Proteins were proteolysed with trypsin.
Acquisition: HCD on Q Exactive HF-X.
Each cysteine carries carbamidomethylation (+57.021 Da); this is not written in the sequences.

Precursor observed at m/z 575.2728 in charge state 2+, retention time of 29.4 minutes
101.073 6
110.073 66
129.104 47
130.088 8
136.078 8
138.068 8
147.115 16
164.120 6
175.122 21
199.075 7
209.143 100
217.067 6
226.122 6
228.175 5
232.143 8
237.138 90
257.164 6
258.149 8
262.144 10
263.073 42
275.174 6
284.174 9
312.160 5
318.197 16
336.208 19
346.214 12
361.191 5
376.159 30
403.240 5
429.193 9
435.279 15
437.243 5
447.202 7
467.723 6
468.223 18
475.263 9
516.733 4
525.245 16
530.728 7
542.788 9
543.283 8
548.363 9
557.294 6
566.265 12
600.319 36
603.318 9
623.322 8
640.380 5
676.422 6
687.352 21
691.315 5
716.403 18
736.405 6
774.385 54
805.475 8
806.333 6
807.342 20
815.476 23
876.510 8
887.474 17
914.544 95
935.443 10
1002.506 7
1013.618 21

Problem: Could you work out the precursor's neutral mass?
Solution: Evaluating 2 × (m/z − 1.00728) gives 1148.531 Da.

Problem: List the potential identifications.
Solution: M[+15.9949]DLSSPAAADR
Conf.: very strong

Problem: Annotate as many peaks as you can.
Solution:
y1	175.122
b2-64	199.075
b2	263.073
b3-64	312.160
y3	361.191
b3	376.159
p-18^2	566.265
y6	600.319
y7	687.352
y8	774.385
y9	887.474
y10	1002.506

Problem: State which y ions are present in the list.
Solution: y1, y3, y6, y7, y8, y9 and y10.